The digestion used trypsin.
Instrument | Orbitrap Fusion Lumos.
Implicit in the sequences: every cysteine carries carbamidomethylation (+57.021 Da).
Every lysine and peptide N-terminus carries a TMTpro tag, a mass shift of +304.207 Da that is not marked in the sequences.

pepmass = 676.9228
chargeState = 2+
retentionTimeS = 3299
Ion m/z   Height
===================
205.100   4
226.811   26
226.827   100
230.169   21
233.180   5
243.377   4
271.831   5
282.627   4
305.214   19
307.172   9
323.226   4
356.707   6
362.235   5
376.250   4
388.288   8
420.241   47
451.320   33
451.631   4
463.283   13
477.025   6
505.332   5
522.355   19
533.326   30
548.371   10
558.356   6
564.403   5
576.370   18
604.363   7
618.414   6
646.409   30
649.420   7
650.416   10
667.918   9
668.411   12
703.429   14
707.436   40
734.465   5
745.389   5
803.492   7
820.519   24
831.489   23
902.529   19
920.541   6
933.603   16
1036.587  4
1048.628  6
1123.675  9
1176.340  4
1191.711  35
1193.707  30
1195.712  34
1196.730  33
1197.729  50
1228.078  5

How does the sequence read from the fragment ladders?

The uncharged mass of the precursor at m/z 676.9228 (2+) is 1351.831 Da.

y series from the C-terminal end, starting value H2O + H+ (19.018):
y1 451.320: +432.302 = K(+304.21)
y2 522.355: +71.035 = A
y3 650.416: +128.061 = Q
y4 707.436: +57.020 = G
y5 820.519: +113.083 = L/I
y6 933.603: +113.084 = L/I
Delta (MH+ - last y): 419.24 = D with the terminal +304.21

b-ion series, N-terminus onward, starting at 1.007 (a proton):
b1 420.241: +419.234 = D with the terminal +304.21
b2 533.326: +113.085 = L/I
b3 646.409: +113.083 = L/I
b4 703.429: +57.020 = G
b5 831.489: +128.060 = Q
b6 902.529: +71.040 = A
Interval from the last b ion to the full peptide (MH+ less H2O): 432.30 = K(+304.21)

The matched peptide reads DIIGQAK and has a calculated mass of 1351.832 Da. The steps do not tell L from I, so the letters chosen there are not shown by the ladders.

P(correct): 99%
Fragment assignments: 420.241 (b1), 707.436 (y4), 451.320 (y1), 533.326 (b2), 646.409 (b3), 820.519 (y5), 831.489 (b5), 902.529 (b6), 305.214 (cleaved tag), 522.355 (y2), 933.603 (y6), 703.429 (b4), 668.411 (precursor-NH3++), 650.416 (y3), 667.918 (precursor-H2O++), 803.492 (y5-NH3), 618.414 (a3), 505.332 (a2)